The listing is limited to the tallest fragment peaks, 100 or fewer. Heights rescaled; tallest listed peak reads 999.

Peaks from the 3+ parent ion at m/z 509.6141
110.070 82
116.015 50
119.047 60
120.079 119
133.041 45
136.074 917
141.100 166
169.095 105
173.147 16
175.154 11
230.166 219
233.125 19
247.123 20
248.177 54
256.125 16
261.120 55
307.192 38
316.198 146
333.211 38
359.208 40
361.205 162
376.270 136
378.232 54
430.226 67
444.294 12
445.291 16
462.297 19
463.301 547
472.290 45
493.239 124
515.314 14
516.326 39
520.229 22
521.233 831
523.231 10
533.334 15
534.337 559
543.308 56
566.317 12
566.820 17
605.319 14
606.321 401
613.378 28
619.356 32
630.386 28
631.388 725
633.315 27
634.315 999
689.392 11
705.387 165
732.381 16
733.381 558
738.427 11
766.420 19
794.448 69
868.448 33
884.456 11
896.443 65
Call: [+229.1629]-MC[+57.0215]LVYPASK[+229.1629] - confident, 99%
Modifications: a TMT 6/10/11-plex tag on the N-terminus, carbamidomethylation on C2 and a TMT 6/10/11-plex tag on K9 | Chemical formula: C63[13C]8H117N13[15N]2O17S2 | Precursor mass error: -12.9 ppm | Protein match: Cytoskeleton-associated protein 5 (Ckap5, A2AGT5) | Taxon: Mus musculus | Order taken from the database: none
What each peak is:
b3+: 634.315
immonium Y: 136.074
b2+: 521.233
y4+: 631.388
y3+: 534.337
b4+: 733.381
y2+: 463.301
a3+: 606.321
intact tag: 230.166
int. PA-CO: 141.100
a4+: 705.387
b1+: 361.205
y4++: 316.198
y1+: 376.270
a2+: 493.239
int. PA: 169.095
y5+: 794.448
b5+: 896.443
int. YP: 261.120
immonium C(cam): 133.041
y3-H2O+: 516.326
a1+: 333.211
y4-H2O++: 307.192
a5+: 868.448
y4-H2O+: 613.378
int. YP-CO: 233.125
y2-H2O+: 445.291
int. PAS: 256.125

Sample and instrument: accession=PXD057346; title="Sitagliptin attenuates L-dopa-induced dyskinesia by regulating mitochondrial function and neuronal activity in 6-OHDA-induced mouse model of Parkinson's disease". Taxon: Mus musculus. Digestion was done with trypsin. How were the spectra acquired? On Orbitrap Exploris 240, using HCD.